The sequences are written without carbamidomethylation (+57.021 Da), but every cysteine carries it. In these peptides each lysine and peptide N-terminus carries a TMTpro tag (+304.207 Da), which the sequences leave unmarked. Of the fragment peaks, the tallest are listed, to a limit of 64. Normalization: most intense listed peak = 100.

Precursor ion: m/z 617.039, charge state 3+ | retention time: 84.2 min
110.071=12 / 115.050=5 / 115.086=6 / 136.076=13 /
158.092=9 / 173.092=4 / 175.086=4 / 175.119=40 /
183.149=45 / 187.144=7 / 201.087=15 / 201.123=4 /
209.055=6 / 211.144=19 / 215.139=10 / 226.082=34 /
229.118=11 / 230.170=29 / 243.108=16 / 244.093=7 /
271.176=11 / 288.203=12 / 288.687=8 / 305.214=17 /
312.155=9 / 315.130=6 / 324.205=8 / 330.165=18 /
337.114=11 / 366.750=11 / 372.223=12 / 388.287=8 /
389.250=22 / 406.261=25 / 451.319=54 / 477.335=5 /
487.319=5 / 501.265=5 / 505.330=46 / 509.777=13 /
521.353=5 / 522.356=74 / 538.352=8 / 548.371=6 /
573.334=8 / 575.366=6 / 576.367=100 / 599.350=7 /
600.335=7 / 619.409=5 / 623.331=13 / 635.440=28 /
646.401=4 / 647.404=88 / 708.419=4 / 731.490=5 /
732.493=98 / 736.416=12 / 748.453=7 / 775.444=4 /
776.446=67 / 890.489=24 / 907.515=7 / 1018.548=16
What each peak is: internal AE-CO = 173.09 | internal PL-CO = 183.15 | internal AE = 201.09 | internal PL = 211.14 | internal EN-H2O = 226.08 | internal NQ = 243.11 | internal EN = 244.09 | tag ion = 305.21 | internal AEN = 315.13 | y(4)++ = 366.75 | b(1) = 406.26 | y(1) = 451.32 | a(2) = 477.34 | b(2)-H2O = 487.32 | b(2) = 505.33 | y(2) = 522.36 | a(3) = 548.37 | b(3) = 576.37 | a(4) = 619.41 | y(3) = 635.44 | b(4) = 647.40 | y(4) = 732.49 | a(5) = 748.45 | b(5) = 776.45 | b(6) = 890.49 | b(7) = 1018.55
Suggested sequence: TVAAENQVPLAK - 0.99
Explained intensity: 68%; Source protein: Cadherin-2 (CDH2, P19022); Protein positions: 461-472; Organism: Homo sapiens; Observed mass: 1848.095 Da

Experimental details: The material is from Homo sapiens. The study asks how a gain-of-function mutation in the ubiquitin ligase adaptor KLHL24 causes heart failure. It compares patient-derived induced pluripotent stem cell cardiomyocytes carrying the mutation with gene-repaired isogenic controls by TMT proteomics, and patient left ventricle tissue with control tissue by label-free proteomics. The digestion used trypsin. The fragmentation method was HCD, and the measurements were made on Orbitrap Exploris 480.